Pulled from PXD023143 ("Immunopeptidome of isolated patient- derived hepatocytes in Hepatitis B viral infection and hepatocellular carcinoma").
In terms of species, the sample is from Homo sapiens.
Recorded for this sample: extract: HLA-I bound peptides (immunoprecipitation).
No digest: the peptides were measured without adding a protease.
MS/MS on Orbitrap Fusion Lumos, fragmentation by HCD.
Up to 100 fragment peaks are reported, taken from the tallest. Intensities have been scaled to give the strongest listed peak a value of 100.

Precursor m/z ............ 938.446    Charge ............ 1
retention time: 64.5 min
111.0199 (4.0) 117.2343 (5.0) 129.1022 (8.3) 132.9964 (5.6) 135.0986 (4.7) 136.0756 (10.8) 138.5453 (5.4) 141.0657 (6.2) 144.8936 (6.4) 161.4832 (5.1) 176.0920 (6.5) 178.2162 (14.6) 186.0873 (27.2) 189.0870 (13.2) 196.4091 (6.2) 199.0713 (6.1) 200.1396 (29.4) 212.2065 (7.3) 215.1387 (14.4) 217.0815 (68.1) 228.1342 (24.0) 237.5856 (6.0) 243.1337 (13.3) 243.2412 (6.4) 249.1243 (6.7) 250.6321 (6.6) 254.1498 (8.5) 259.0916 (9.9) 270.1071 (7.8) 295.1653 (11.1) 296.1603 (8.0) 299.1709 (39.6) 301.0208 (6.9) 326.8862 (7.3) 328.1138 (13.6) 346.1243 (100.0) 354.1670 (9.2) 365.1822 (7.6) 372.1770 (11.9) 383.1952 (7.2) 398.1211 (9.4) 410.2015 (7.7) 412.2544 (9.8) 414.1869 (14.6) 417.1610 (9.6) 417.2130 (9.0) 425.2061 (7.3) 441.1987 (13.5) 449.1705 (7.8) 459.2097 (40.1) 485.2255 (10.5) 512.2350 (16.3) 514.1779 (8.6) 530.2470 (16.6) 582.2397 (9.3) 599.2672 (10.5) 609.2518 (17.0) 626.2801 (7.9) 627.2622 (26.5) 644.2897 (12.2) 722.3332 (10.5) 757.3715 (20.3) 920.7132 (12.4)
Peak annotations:
Y immonium 136.0756
internal AN 186.0873
a2 189.0870
internal NL-28 200.1396
internal EL-28 215.1387
b2 217.0815
internal NL 228.1342
internal EL 243.1337
internal EE 259.0916
y2 295.1653
internal LAN 299.1709
b3 346.1243
internal EEL-18 354.1670
internal EEL 372.1770
internal LANL 412.2544
b4-18 441.1987
b4 459.2097
b5-18 512.2350
b5 530.2470
b6-18 626.2801
b6-17 627.2622
b6 644.2897
b7 757.3715
Likeliest peptide: SEELANLY
How sure: 99%
Could also be: none close
Elemental formula: C41H63N9O16; Monoisotopic mass: 937.4393 Da; Intensity explained: 62%; Backbone bonds with an ion: 6 of 7; Protein: Protein bicaudal D homolog 2 (BICD2, Q8TD16); Observed mass: 937.439 Da; Stretches of unproven order: S1-E2